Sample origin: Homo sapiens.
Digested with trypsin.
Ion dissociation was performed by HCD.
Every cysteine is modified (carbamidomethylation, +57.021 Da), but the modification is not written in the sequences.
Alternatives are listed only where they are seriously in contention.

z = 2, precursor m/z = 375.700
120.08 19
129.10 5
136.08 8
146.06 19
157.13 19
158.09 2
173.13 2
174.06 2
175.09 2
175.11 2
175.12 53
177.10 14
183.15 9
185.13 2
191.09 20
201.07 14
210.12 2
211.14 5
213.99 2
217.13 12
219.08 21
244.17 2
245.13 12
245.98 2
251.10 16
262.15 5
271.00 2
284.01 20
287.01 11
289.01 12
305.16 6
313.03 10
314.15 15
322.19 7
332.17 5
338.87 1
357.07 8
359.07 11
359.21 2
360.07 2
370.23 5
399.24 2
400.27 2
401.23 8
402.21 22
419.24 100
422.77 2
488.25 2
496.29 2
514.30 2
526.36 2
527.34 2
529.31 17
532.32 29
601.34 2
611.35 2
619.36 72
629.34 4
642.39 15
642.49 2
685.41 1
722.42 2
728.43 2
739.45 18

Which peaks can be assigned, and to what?
175.12,y1+ +R
322.19,y2+ +F
419.24,y3+ +P
532.32,y4+ +I
619.36,y5+ +S
219.08,b2+ +MS
158.09,y1-NH3+
305.16,y2-NH3+
401.23,y3-H2O+
402.21,y3-NH3+
601.34,y5-H2O+
201.07,b2-H2O+
314.15,b3-H2O+
191.09,a2+
183.15,internal IP-CO
211.14,internal IP
217.13,internal PF-CO
245.13,internal PF
120.08,imm F

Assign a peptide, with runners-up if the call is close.
MSIPFR - 90%